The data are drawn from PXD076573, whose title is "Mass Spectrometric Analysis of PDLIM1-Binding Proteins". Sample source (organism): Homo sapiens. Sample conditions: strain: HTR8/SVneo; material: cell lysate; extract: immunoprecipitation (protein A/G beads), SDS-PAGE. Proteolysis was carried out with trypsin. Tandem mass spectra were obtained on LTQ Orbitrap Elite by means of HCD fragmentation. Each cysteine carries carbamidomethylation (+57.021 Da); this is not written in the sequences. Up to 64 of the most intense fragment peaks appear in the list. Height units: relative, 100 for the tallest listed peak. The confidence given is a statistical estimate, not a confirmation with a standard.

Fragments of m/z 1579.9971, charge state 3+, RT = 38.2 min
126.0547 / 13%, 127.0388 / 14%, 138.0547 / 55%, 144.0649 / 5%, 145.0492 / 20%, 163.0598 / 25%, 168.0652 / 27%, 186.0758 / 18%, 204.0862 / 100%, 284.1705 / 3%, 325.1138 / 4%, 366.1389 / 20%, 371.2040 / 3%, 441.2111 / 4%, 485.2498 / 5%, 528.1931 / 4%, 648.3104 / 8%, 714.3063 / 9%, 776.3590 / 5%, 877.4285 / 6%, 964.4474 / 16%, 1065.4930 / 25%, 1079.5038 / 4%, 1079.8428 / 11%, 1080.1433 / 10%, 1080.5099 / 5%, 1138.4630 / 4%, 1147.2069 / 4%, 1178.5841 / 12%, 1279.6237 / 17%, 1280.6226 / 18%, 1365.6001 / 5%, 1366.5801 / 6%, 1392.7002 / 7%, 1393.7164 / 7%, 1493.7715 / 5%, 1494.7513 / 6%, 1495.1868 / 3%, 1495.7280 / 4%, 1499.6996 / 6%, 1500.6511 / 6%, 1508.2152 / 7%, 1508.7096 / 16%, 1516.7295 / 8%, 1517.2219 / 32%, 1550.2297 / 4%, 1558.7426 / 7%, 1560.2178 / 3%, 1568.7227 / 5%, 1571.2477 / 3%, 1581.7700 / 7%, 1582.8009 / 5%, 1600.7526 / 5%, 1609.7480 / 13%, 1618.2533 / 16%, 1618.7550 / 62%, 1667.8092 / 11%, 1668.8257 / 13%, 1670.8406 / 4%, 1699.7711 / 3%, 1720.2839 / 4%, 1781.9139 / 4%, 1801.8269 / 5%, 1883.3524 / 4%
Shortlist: no peptide assigned